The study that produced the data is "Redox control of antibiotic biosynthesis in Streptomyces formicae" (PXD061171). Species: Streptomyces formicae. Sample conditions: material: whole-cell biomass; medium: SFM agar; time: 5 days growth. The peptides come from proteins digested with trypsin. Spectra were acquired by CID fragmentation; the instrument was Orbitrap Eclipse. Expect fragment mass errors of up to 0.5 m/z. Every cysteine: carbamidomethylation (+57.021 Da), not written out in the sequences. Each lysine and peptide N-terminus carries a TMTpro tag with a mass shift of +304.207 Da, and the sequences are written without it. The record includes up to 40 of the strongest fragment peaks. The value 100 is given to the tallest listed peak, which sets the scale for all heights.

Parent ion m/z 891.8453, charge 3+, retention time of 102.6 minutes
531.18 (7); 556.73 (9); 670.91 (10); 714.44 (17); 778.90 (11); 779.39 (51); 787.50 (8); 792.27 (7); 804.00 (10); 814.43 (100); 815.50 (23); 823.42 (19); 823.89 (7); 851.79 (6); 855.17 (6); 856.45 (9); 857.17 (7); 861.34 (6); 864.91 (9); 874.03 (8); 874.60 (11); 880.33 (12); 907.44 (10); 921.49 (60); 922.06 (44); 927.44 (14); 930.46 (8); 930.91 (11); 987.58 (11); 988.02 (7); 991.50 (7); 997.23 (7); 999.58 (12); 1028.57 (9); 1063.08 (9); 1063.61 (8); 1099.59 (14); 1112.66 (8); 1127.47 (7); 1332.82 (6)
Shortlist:
- AVAQIVLLNNSFATLPSVVAEGR - 90%
Theoretical neutral mass: 2672.5186 Da | Precursor error: -1.7 ppm | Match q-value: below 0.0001 | Protein match: Putative integral membrane ATPase (KY5_3620, A0A291QAQ9) | Protein's organism: Streptomyces formicae | Residues whose order the peaks leave open: A1-I5, V6-L7, L8-N10, P16-V18, V19-R23
Annotated peaks: 531.18 = y5; 814.43 = y8; 927.44 = y9; 1028.57 = y10; 1099.59 = y11; 787.50 = b5; 999.58 = b7; 670.91 = b10(2+); 714.44 = b11(2+); 823.42 = b13(2+); 874.03 = b14(2+); 930.91 = b15(2+); 991.50 = y19-H2O(2+); 778.90 = b12-H2O(2+); 864.91 = b14-H2O(2+); 921.49 = b15-H2O(2+); 1063.08 = b18-H2O(2+); 815.50 = y8 M+1